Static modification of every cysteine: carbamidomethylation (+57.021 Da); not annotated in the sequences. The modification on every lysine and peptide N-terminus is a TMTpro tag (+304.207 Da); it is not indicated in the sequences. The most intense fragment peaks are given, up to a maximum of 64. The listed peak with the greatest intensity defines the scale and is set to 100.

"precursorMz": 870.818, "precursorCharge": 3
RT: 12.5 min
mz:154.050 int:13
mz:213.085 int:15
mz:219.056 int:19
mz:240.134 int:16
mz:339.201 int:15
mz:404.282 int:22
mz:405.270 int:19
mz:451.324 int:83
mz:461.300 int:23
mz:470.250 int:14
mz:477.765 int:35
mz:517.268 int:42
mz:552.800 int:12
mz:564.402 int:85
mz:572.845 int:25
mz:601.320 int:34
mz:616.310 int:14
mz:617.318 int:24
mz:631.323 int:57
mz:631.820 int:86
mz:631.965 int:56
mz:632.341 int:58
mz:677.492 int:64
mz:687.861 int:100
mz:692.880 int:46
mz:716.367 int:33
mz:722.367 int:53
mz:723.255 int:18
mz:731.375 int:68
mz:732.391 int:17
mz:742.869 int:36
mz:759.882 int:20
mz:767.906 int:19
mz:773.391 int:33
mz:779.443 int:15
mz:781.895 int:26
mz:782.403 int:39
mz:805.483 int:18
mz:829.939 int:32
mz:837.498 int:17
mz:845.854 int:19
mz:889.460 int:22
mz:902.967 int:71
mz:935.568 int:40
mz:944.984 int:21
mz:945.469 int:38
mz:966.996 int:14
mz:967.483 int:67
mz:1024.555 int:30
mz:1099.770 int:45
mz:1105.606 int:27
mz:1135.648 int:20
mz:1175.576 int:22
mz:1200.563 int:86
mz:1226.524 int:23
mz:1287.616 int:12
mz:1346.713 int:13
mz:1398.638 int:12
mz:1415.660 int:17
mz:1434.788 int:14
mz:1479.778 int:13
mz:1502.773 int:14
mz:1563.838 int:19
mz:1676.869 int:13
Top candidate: ERGEEQVELSTIEELIK - 0.99
Mods: only the fixed ones
Formula: C101[13C]14H194N24[15N]4O39
Calculated monoisotopic mass: 2609.4409 Da
Explained intensity: 45%
Backbone bonds with an ion: 10 of 16
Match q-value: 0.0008
Species: Homo sapiens
Order taken from the database: E1-Q6, V7-E8
Explained peaks: b9(2+) 687.86 | b8(2+) isotope 631.82 | y2 564.40 | y1 451.32 | b13(2+) 902.97 | b10(2+) 731.38 | b14(2+) 967.48 | y3 677.49 | b8(2+) 631.32 | b10-H2O(2+) 722.37 | b6(2+) 517.27 | y5 935.57 | b11(2+) isotope 782.40 | b11-NH3(2+) 773.39 | b12-NH3(2+) 829.94 | b11(2+) 781.90

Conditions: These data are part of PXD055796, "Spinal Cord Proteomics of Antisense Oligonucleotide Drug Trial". Organism(s): Homo sapiens. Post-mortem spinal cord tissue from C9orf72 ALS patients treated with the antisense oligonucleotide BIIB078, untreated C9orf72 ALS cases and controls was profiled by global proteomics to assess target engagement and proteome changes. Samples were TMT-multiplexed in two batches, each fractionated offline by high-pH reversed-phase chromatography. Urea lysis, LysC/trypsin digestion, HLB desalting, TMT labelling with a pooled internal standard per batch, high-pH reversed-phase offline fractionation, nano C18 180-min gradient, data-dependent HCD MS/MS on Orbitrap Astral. Experimental condition: run type: fraction series; material: spinal cord tissue; extract: high-pH reversed-phase peptide fraction; fraction: 55. Proteolytic enzyme: trypsin. Fragment spectra were generated by HCD and measured on Orbitrap Astral.